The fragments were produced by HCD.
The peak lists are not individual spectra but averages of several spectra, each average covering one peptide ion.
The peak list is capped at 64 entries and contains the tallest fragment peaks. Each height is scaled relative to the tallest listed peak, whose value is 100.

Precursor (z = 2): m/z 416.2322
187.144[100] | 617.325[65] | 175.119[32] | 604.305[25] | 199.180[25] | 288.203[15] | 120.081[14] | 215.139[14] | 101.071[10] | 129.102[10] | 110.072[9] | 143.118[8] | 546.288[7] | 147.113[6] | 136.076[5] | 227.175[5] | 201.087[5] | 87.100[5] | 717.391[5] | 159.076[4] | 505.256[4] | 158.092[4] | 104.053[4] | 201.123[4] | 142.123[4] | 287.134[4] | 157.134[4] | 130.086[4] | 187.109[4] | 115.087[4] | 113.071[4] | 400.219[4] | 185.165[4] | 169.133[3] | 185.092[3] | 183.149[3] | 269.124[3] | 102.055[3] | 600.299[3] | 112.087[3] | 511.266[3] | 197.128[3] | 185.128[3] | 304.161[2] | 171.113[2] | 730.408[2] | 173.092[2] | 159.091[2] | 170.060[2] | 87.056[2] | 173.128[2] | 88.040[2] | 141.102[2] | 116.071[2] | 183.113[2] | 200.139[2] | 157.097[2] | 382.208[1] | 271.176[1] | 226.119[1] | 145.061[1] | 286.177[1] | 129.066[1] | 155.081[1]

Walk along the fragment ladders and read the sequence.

The neutral mass of the precursor (m/z 416.2322, 2+) is 830.450 Da.

The y-ion series, read from the C-terminus, with a start of 19.018 (water plus a proton):
y1 175.119: +156.101 = R
y2 304.161: +129.042 = E
y4 546.288: +242.127 = a gap (could be E + L/I, or K + N, in either order)
y5 617.325: +71.037 = A
y6 730.408: +113.083 = L/I
End of the y ladder to MH+: 101.05 = T

b fragments, read from the N-terminus, starting with one proton (1.007):
b2 215.139: +214.132 = a gap (could be L/I + T, in either order)
b3 286.177: +71.038 = A

That gives TLA[242.127 Da]ER; these steps do not settle the rest. L is written for L/I.

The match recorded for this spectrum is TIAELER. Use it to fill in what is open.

Gap 242.127 -> EL (242.127)
Whole peptide: calculated 830.450 Da, measured 830.450.

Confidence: 99%
Assigned peaks:
- 102.055: imm(E)
- 112.087: imm(R-NH3)
- 157.134: internal-IA-CO
- 158.092: y1-NH3
- 173.092: internal-AE-CO
- 175.119: y1
- 185.128: internal-IA
- 187.144: a2
- 197.128: b2-H2O
- 201.087: internal-AE
- 215.139: b2
- 286.177: b3
- 287.134: y2-NH3
- 304.161: y2
- 400.219: y3-NH3
- 546.288: y4
- 600.299: y5-NH3
- 617.325: y5
- 730.408: y6